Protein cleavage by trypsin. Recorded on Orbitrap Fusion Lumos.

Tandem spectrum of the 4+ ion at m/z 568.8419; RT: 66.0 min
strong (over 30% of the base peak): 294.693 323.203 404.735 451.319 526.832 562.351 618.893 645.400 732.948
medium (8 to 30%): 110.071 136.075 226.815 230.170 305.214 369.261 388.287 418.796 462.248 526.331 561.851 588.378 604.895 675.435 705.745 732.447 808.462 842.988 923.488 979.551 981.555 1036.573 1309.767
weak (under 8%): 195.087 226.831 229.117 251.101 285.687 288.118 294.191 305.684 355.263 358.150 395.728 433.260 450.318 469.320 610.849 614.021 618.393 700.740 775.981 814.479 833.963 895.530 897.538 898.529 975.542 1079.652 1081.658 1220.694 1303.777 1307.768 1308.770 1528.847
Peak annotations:
* 451.319 = y1 +K[TMTpro]
* 588.378 = y2 +H
* 294.693 = y2^2
* 645.400 = y3 +G
* 323.203 = y3^2
* 808.462 = y4 +Y
* 404.735 = y4^2
* 923.488 = y5 +D
* 462.248 = y5^2
* 1036.573 = y6 +L
* 1220.694 = y8 +AL
* 610.849 = y8^2
* 369.261 = b1^2 +[TMTpro]-K[TMTpro]
* 418.796 = b2^2 +V
* 469.320 = b3^2 +T
* 526.832 = b4^2 +D
* 562.351 = b5^2 +A
* 618.893 = b6^2 +L
* 675.435 = b7^2 +L
* 732.948 = b8^2 +D
* 814.479 = b9^2 +Y
* 842.988 = b10^2 +G
* 195.087 = GH internal
* 229.117 = LD internal
* 288.118 = TDA internal
* 358.150 = YGH internal
* 110.071 = immonium H
* 136.075 = immonium Y
* 305.214 = cleaved tag
Matches:
#1 [TMTpro]-K[TMTpro]VTDALLDYGHK[TMTpro]	very strong, 99%
Elemental formula: C85[13C]21H173N19[15N]6O28
Theoretical neutral mass: 2271.3409 Da
Precursor neutral mass: 2271.338 Da
Residues the ladder does not order: none